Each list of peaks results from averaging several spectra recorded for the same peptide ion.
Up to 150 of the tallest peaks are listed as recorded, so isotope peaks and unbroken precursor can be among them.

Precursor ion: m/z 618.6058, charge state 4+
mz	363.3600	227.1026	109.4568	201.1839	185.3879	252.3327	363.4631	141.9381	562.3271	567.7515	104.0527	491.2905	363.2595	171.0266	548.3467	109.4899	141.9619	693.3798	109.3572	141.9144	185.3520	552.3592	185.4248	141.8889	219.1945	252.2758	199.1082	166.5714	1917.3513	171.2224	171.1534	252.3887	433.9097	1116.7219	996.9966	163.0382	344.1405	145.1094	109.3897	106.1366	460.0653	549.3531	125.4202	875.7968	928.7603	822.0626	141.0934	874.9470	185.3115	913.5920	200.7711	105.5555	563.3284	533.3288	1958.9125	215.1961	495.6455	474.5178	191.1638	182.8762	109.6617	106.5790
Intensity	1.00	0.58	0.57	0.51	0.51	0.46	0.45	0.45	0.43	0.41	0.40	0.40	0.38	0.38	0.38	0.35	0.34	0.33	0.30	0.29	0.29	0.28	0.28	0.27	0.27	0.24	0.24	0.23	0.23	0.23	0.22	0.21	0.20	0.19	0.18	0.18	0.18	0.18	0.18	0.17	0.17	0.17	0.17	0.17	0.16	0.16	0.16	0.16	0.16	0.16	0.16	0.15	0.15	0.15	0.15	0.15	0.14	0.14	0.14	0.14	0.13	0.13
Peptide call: (itraq8)-WAMLGVAGMLLPEVFTK(itraq8) [high, 90%]
Formula: C102[13C]14H187N25[15N]2O27S2 | Calculated monoisotopic mass: 2470.3942 Da | Source protein: Chlorophyll a-b binding protein 4, chloroplastic (LHCA4, P27521) | Location: 102-118 | Species: Arabidopsis thaliana | Order not shown by the fragments: L4-F15, T16-K17
Peak labels: 552.3592 -> y2 | 491.2905 -> b1 | 562.3271 -> b2 | 693.3798 -> b3 | 104.0527 -> immonium M | 563.3284 -> b2 iso1

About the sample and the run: Origin (species): Arabidopsis thaliana. The fragmentation method was HCD.